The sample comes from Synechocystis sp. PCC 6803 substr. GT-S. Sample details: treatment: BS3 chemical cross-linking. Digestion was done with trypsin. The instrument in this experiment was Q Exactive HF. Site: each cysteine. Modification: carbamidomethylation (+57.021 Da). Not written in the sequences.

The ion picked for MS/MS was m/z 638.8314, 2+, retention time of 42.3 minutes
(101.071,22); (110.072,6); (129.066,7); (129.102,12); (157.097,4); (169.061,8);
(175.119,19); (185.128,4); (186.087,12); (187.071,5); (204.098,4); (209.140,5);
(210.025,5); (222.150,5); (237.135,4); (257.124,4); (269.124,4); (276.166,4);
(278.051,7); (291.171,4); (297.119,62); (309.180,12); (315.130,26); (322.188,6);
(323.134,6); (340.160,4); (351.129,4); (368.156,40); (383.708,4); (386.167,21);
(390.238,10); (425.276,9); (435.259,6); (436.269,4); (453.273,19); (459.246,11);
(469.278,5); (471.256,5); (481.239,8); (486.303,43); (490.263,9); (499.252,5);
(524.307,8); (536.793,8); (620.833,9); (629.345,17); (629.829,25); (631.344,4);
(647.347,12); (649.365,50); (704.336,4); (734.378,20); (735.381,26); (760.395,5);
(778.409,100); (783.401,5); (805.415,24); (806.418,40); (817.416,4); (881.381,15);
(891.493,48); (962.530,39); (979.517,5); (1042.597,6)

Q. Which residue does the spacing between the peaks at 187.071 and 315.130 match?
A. Difference 128.059, in line with glutamine (Q) (residue mass 128.059).

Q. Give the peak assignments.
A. y_1 +R at 175.119; y_2 +T at 276.166; y_4 +PL at 486.303; y_5 +Y at 649.365; y_6 +E at 778.409; y_7 +I at 891.493; y_8 +A at 962.530; b_2 +EG at 187.071; b_3 +Q at 315.130; b_4 +A at 386.167; b_5 +I at 499.252; y_4-NH3 at 469.278; y_6-H2O at 760.395; y_9-H2O++ at 536.793; b_2-H2O at 169.061; b_3-H2O at 297.119; b_4-H2O at 368.156; b_5-H2O at 481.239; a_5 at 471.256; parent-H2O++ at 629.829; int AI at 185.128; int GQ at 186.087; int GQA at 257.124; immonium Q at 101.071

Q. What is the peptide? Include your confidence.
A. EGQAIEYPLTR
Confidence: 99%